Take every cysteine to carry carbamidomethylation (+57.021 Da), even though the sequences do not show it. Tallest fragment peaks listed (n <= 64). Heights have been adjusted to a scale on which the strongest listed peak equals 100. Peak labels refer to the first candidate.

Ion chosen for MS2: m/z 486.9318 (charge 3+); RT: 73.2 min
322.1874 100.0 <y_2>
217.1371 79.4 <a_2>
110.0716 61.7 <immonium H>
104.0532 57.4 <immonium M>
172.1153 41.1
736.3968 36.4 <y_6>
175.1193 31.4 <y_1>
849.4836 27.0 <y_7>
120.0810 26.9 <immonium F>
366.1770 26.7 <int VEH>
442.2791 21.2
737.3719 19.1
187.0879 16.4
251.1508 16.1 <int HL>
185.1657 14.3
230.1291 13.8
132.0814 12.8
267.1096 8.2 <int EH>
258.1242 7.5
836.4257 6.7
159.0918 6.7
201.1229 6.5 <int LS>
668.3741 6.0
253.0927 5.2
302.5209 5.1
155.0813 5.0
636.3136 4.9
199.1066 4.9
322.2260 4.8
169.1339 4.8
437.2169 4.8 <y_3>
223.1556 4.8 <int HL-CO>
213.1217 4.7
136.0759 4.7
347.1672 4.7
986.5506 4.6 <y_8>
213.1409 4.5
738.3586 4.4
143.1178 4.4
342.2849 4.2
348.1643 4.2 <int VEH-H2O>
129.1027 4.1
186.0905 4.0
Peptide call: MIVEHLSLVDFR
Confidence: 99%
Molecular formula: C66H107N17O18S
Calculated monoisotopic mass: 1457.7701 Da
Precursor error: +2.4 ppm
Intensity explained: 67%
Cleavages seen: 6 of 11
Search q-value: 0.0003

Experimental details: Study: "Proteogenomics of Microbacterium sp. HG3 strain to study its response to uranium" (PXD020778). The sample originates from Microbacterium sp. Recorded for this sample: strain: HG3. The enzyme used for digestion was trypsin. Source instrument: Q Exactive HF.